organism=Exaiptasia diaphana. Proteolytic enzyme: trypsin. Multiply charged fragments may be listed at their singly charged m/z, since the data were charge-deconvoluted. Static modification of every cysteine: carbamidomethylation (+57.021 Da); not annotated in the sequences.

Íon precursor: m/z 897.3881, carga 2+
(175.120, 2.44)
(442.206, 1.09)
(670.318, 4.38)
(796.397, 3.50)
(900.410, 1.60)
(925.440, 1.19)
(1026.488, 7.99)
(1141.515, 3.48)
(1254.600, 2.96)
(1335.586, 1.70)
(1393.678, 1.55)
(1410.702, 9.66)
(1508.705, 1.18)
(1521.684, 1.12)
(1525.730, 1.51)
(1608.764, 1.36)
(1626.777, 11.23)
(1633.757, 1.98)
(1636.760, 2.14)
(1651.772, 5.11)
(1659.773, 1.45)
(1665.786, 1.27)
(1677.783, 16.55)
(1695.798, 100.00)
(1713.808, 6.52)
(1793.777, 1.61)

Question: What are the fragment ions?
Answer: y1 at 175.120; b4-H3PO4 at 442.206; b6-H3PO4 at 670.318; y7 at 796.397; b8-H3PO4 at 900.410; y8 at 925.440; y9 at 1026.488; y10 at 1141.515; y11 at 1254.600; b12-H3PO4 at 1335.586; y12-NH3 at 1393.678; y12 at 1410.702; y13-NH3 at 1508.705; b14-H3PO4 at 1521.684; y13 at 1525.730; y14-H2O at 1608.764; y14 at 1626.777; parent at 1793.777

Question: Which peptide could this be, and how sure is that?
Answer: S(+79.97)TDRLDTESFSNVSR (90%); ST(+79.97)DRLDTESFSNVSR (5%)
The doubt is over which residue is modified.

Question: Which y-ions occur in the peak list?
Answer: y1, y7, y8, y9, y10, y11, y12, y13 and y14.

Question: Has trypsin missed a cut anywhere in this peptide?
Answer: 1, on the C-terminal side of R4.